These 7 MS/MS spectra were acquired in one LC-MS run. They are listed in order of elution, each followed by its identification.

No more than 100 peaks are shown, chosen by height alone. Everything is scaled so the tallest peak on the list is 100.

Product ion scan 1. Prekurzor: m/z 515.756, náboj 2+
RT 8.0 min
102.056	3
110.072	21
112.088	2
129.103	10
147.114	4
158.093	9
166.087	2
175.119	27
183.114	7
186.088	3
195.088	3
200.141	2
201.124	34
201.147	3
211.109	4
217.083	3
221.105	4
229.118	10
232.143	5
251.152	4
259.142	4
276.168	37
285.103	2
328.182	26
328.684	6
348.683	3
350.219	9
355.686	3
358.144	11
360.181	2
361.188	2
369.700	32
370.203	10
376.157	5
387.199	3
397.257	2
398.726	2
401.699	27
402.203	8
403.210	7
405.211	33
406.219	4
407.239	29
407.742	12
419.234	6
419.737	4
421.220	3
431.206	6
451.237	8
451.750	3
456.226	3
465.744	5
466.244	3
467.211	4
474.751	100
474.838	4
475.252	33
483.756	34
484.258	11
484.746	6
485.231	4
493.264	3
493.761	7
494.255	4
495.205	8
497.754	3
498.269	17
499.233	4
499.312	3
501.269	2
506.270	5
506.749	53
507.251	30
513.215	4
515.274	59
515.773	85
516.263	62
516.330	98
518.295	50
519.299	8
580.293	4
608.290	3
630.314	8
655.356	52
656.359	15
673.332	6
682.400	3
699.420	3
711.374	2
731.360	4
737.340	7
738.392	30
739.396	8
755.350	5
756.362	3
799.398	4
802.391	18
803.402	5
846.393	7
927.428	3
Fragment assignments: 102.056 [a1], 110.072 [imm(H)], 112.088 [imm(R-NH3)], 158.093 [y1-NH3], 175.119 [y1], 201.124 [a2], 211.109 [b2-H2O], 229.118 [b2], 251.152 [internal HI], 259.142 [y2-NH3], 276.168 [y2], 285.103 [internal M(+15.99)H], 328.182 [y5++], 328.684 [y5++ iso1], 358.144 [b3-H2O], 369.700 [y6-CH4SO++], 370.203 [y6-CH4SO++ iso1], 376.157 [b3], 387.199 [y3-H2O], 401.699 [y6++], 402.203 [y6++ iso1], 405.211 [y3], 419.234 [y7-CH4SO++], 419.737 [y7-CH4SO++ iso1], 451.237 [y7++], 483.756 [p-CH4SO++], 484.258 [p-CH4SO++ iso1], 495.205 [b4-H2O], 501.269 [y4-NH3], 506.749 [p-H2O++], 507.251 [p-H2O++ iso1], 513.215 [b4], 518.295 [y4], 519.299 [y4 iso1], 608.290 [b5-H2O], 655.356 [y5], 656.359 [y5 iso1], 737.340 [b6-H2O], 738.392 [y6-CH4SO], 739.396 [y6-CH4SO iso1], 755.350 [b6], 802.391 [y6], 803.402 [y6 iso1]
Putative peptide: EVM(+15.99)HIETR
Certainty: confident, 99%
Also possible: none in contention
Intensity explained: 50%
From protein: Diaminopimelate epimerase (dapF, A0A1M6BQT5)

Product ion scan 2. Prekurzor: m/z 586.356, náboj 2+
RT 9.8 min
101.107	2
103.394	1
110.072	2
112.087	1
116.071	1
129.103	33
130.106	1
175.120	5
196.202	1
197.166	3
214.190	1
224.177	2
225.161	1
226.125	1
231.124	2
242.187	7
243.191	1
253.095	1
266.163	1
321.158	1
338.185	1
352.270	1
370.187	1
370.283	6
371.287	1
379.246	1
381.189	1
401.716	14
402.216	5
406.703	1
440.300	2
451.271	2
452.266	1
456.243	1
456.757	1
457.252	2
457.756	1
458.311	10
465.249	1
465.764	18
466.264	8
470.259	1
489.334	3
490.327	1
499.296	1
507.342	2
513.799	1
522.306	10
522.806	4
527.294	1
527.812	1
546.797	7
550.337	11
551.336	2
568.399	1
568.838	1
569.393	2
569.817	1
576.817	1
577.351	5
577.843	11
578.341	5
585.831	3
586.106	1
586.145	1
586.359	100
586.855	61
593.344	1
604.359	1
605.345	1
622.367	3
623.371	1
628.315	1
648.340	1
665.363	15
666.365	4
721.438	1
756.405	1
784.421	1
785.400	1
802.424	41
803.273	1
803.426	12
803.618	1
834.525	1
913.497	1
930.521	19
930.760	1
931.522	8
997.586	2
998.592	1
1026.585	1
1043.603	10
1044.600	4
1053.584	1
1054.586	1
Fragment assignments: 101.107 [a1], 110.072 [imm(H)], 112.087 [imm(R-NH3)], 175.120 [y1], 214.190 [a2], 224.177 [b2-H2O], 225.161 [b2-NH3], 242.187 [b2], 243.191 [b2 iso1], 253.095 [internal HD], 266.163 [internal KH], 321.158 [y2-NH3], 338.185 [y2], 352.270 [b3-H2O], 370.283 [b3], 371.287 [b3 iso1], 379.246 [internal LKH], 381.189 [internal KHD], 401.716 [y6++], 402.216 [y6++ iso1], 451.271 [y3], 456.757 [y7-H2O++], 457.252 [y7-NH3++], 457.756 [y7-NH3++ iso1], 465.249 [internal HDVL], 465.764 [y7++], 466.264 [y7++ iso1], 489.334 [b4-H2O], 499.296 [b8++], 507.342 [b4], 522.306 [y8++], 522.806 [y8++ iso1], 550.337 [y4], 551.336 [y4 iso1], 577.351 [p-H2O++], 577.843 [p-NH3++], 578.341 [p-NH3++ iso1], 604.359 [b5-H2O], 605.345 [b5-NH3], 622.367 [b5], 623.371 [b5 iso1], 648.340 [y5-NH3], 665.363 [y5], 666.365 [y5 iso1], 721.438 [b6], 784.421 [y6-H2O], 785.400 [y6-NH3], 802.424 [y6], 803.426 [y6 iso1], 834.525 [b7], 913.497 [y7-NH3], 930.521 [y7], 931.522 [y7 iso1], 997.586 [b8], 998.592 [b8 iso1], 1026.585 [y8-NH3], 1043.603 [y8], 1044.600 [y8 iso1]
Putative peptide: KLKHDVLYR
Certainty: confident, 99%
Also possible: none in contention
Intensity explained: 52%
From protein: DNA-directed RNA polymerase subunit beta (rpoB, A0A1M6LZP6)

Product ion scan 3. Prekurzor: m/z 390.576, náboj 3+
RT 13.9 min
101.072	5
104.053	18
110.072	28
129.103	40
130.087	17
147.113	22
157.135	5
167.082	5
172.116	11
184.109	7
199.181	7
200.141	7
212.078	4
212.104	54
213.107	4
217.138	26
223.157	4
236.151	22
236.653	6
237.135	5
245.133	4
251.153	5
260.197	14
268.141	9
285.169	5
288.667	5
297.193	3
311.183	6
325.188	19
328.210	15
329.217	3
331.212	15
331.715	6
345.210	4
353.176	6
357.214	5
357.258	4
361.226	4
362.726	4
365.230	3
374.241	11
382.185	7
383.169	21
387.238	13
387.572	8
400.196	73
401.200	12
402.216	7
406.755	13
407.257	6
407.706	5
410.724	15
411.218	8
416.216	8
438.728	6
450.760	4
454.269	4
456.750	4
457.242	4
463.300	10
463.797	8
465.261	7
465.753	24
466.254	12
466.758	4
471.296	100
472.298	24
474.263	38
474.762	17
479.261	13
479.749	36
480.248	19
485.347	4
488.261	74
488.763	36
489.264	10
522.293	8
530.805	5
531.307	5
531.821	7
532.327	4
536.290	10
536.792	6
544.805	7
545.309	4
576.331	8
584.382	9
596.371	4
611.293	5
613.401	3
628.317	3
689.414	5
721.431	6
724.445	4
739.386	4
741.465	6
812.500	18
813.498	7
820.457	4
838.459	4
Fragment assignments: 101.072 [imm(Q)], 104.053 [imm(M)], 129.103 [y1-H2O], 130.087 [y1-NH3], 147.113 [y1], 217.138 [a2], 245.133 [b2], 260.197 [y2], 362.726 [y6-NH3++], 406.755 [y7++], 407.257 [y7++ iso1], 463.300 [y8++], 463.797 [y8++ iso1], 485.347 [y4], 596.371 [y5-NH3], 613.401 [y5], 724.445 [y6-NH3], 741.465 [y6], 812.500 [y7], 813.498 [y7 iso1]
Putative peptide: MIIAQQKPIK
Certainty: confident, 99%
Also possible: none in contention
Intensity explained: 19%
Probable second peptide in the scan: QRDPNKVHIPNIK, charge 4, m/z 390.48; its peaks: 285.169 [b2], 374.241 [y3], 400.196 [b3], 471.296 [y4], 584.382 [y5], 611.293 [b5], 739.386 [b6], 838.459 [b7]

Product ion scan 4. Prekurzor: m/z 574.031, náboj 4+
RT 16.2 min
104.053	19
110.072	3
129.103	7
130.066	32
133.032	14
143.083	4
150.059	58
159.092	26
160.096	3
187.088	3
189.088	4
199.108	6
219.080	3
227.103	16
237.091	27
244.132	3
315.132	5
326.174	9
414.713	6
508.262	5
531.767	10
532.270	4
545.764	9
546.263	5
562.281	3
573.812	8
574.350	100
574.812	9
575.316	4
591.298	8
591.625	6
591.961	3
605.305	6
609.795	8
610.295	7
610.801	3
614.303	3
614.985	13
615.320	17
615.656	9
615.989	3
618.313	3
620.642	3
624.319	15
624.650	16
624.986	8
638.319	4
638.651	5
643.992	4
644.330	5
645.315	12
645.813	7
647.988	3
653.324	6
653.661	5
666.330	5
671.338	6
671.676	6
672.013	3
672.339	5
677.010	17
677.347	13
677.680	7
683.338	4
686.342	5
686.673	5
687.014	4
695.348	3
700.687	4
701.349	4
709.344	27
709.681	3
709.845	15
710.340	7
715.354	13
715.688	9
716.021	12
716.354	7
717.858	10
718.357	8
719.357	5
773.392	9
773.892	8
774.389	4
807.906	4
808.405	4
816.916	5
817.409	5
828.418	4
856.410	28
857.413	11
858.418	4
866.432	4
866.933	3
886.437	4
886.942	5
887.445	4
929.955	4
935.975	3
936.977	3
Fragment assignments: 104.053 [imm(M)], 110.072 [imm(H)], 150.059 [y1], 159.092 [imm(W)], 160.096 [imm(W) iso1], 199.108 [internal PE-CO], 219.080 [y2-H2O], 227.103 [internal PE], 237.091 [y2], 326.174 [internal PEV], 545.764 [b9++], 546.263 [b9++ iso1], 591.298 [b15+++], 605.305 [b5], 609.795 [b10++], 610.295 [b10++ iso1], 610.801 [b10++ iso2], 624.319 [b16+++], 624.650 [b16+++ iso1], 624.986 [b16+++ iso2], 645.315 [b11++], 645.813 [b11++ iso1], 686.342 [b17+++], 686.673 [b17+++ iso1], 701.349 [b6-H2O], 709.344 [b12++], 709.845 [b12++ iso1], 715.354 [b18+++], 715.688 [b18+++ iso1], 716.021 [b18+++ iso2], 716.354 [b18+++ iso3], 773.392 [b13++], 773.892 [b13++ iso1], 774.389 [b13++ iso2], 828.418 [a7], 856.410 [b7], 857.413 [b7 iso1], 858.418 [b7 iso2], 886.437 [b15++], 886.942 [b15++ iso1], 887.445 [b15++ iso2], 935.975 [b16++]
Putative peptide: VYRGENHPHQAQKPEVWSM
Certainty: confident, 99%
Also possible: none in contention
Intensity explained: 50%
From protein: Large ribosomal subunit protein uL13 (rplM, A0A1M6GB11)

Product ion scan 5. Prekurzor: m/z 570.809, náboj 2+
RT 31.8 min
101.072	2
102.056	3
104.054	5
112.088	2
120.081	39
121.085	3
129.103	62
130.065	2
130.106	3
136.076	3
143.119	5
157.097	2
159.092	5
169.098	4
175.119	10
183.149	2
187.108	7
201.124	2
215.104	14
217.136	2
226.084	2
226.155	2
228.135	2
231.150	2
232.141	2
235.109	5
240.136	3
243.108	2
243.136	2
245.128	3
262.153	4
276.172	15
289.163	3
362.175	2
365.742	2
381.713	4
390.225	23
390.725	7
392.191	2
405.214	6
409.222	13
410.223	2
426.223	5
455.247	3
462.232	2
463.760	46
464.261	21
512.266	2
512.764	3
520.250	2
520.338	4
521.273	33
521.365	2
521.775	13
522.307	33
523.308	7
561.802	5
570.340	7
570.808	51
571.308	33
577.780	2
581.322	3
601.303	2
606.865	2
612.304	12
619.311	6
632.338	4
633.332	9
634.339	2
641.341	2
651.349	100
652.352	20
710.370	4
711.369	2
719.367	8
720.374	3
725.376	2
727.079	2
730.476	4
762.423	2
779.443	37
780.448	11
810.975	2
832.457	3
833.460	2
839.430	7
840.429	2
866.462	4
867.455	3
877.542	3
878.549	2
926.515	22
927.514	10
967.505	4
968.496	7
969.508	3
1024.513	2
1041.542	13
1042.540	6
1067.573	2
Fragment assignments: 102.056 [imm(E)], 112.088 [imm(R-NH3)], 120.081 [imm(F)], 121.085 [imm(F) iso1], 175.119 [y1], 187.108 [a2], 215.104 [b2], 235.109 [internal FS], 243.136 [internal EL], 245.128 [y2-NH3], 262.153 [y2], 276.172 [internal FK], 362.175 [b3], 381.713 [y6-NH3++], 390.225 [y6++], 390.725 [y6++ iso1], 392.191 [y3-NH3], 405.214 [internal FKE], 409.222 [y3], 410.223 [y3 iso1], 455.247 [y7-NH3++], 463.760 [y7++], 464.261 [y7++ iso1], 512.266 [y8-H2O++], 512.764 [y8-NH3++], 521.273 [y8++], 521.775 [y8++ iso1], 522.307 [y4], 523.308 [y4 iso1], 561.802 [p-H2O++], 570.808 [p++], 571.308 [p++ iso1], 601.303 [b5-H2O], 619.311 [b5], 633.332 [y5-H2O], 634.339 [y5-H2O iso1], 651.349 [y5], 652.352 [y5 iso1], 762.423 [y6-NH3], 779.443 [y6], 780.448 [y6 iso1], 926.515 [y7], 927.514 [y7 iso1], 1024.513 [y8-NH3], 1041.542 [y8], 1042.540 [y8 iso1]
Putative peptide: VDFKELFSR
Certainty: confident, 99%
Also possible: none in contention
Intensity explained: 74%
From protein: Small integral membrane protein (SAMN02745219_02203, A0A1M6I550)

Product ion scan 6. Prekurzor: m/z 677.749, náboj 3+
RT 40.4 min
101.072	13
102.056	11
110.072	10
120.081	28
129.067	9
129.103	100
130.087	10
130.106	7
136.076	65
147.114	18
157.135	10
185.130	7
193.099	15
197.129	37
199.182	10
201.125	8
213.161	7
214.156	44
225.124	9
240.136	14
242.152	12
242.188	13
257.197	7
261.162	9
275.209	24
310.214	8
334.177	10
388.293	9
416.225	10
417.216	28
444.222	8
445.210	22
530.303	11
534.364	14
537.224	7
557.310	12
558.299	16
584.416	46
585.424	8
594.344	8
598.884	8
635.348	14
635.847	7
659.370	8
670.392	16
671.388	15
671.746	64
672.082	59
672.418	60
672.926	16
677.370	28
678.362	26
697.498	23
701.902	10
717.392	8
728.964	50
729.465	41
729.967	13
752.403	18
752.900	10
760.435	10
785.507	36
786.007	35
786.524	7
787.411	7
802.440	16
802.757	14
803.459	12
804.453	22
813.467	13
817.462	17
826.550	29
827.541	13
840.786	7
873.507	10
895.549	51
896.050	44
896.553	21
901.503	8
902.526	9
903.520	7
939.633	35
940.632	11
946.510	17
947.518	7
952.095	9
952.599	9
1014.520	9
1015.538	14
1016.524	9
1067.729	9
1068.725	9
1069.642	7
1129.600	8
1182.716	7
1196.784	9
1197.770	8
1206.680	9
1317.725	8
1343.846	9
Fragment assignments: 101.072 [a1], 102.056 [imm(E)], 120.081 [imm(F)], 129.103 [y1-H2O], 130.087 [y1-NH3], 130.106 [y1-H2O iso1], 136.076 [imm(Y)], 147.114 [y1], 197.129 [internal PV], 213.161 [internal VI], 214.156 [a2], 225.124 [b2-NH3], 242.152 [b2], 242.188 [internal KL], 257.197 [y2-H2O], 261.162 [internal LF], 275.209 [y2], 310.214 [internal LPV], 334.177 [internal LGY], 388.293 [y3], 444.222 [b4-H2O], 445.210 [b4-NH3], 534.364 [y9++], 557.310 [b5-H2O], 558.299 [b5-NH3], 584.416 [y5], 585.424 [y5 iso1], 594.344 [b10-H2O++], 598.884 [y10++], 659.370 [b11-NH3++], 670.392 [b6-H2O], 671.746 [p-H2O+++], 672.082 [p-H2O+++ iso1], 672.418 [p-H2O+++ iso2], 697.498 [y6], 728.964 [y12++], 729.465 [y12++ iso1], 729.967 [y12++ iso2], 785.507 [y13++], 786.007 [y13++ iso1], 813.467 [b14-H2O++], 817.462 [b7-H2O], 826.550 [y7], 895.549 [y15++], 896.050 [y15++ iso1], 896.553 [y15++ iso2], 939.633 [y8], 940.632 [y8 iso1], 946.510 [b8-H2O], 947.518 [b8-H2O iso1], 952.095 [y16++], 952.599 [y16++ iso1], 1067.729 [y9], 1068.725 [y9 iso1], 1196.784 [y10], 1317.725 [b11-NH3], 1343.846 [y11]
Putative peptide: QLGYILFEKLELPVIKK
Certainty: confident, 99%
Also possible: none in contention
Intensity explained: 72%
From protein: DNA polymerase I (polA, A0A1M6FAG6)

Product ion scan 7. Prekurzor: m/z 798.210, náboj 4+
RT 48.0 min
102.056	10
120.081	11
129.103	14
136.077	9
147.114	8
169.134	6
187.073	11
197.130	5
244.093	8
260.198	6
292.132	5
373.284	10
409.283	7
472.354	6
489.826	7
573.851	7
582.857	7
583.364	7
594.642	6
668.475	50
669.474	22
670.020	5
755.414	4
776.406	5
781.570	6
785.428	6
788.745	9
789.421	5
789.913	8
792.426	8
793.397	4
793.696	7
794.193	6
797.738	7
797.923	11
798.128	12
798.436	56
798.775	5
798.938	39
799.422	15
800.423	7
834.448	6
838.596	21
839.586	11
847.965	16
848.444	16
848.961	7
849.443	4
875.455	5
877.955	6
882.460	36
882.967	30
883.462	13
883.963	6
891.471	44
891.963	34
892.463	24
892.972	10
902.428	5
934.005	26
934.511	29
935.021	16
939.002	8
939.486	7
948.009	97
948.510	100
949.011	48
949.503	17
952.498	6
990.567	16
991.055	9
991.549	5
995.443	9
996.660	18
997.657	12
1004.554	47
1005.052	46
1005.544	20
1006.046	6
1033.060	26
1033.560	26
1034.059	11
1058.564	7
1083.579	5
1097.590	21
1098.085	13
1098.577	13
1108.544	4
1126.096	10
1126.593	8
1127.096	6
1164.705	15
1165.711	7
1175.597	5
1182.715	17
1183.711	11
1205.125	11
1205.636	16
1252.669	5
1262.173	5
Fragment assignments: 102.056 [imm(E)], 120.081 [imm(F)], 129.103 [y1-H2O], 136.077 [imm(Y)], 147.114 [y1], 169.134 [internal PV-CO], 187.073 [internal GE], 197.130 [internal PV], 244.093 [internal GEG], 260.198 [y2], 373.284 [y3], 409.283 [internal LPVV], 472.354 [y4], 489.826 [y10-H2O++], 582.857 [y12-H2O++], 583.364 [y12-H2O++ iso1], 594.642 [b16+++], 668.475 [y6], 669.474 [y6 iso1], 781.570 [y7], 789.421 [b14-H2O++], 789.913 [b14-NH3++], 793.696 [p-H2O++++], 838.596 [y8], 847.965 [b15++], 882.460 [b16-H2O++], 882.967 [b16-H2O++ iso1], 883.462 [b16-H2O++ iso2], 883.963 [b16-H2O++ iso3], 891.471 [b16++], 939.002 [b17-H2O++], 939.486 [b17-NH3++], 948.009 [b17++], 948.510 [b17++ iso1], 949.011 [b17++ iso2], 996.660 [y10], 997.657 [y10 iso1], 1004.554 [b18++], 1005.052 [b18++ iso1], 1033.060 [b19++], 1033.560 [b19++ iso1], 1034.059 [b19++ iso2], 1097.590 [b20++], 1098.085 [b20++ iso1], 1098.577 [b20++ iso2], 1126.096 [b21++], 1126.593 [b21++ iso1], 1127.096 [b21++ iso2], 1164.705 [y12-H2O], 1165.711 [y12-H2O iso1], 1175.597 [b11], 1182.715 [y12], 1183.711 [y12 iso1], 1205.125 [b23++], 1205.636 [b23++ iso1], 1252.669 [b24-H2O++]
Putative peptide: RLGLSSGEFLDRYTVSLIGEGTGLPVVLLK
Certainty: probable, 90%
Also possible: none in contention
Intensity explained: 66%
From protein: Uncharacterized protein (SAMN02745219_02499, A0A1M6J456)

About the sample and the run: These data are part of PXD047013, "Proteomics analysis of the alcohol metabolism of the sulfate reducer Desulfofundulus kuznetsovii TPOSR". Sample source (organism): Desulfofundulus sp. TPOSR. Sample details: strain: TPOSR (DSM 110707); genome: GCF_011393055.1; material: cells; treatment: lactate (20 mM) as electron donor; time: mid-exponential phase. Proteins were digested with trypsin. Fragmentation was carried out by HCD, with Orbitrap Exploris 480 as the instrument.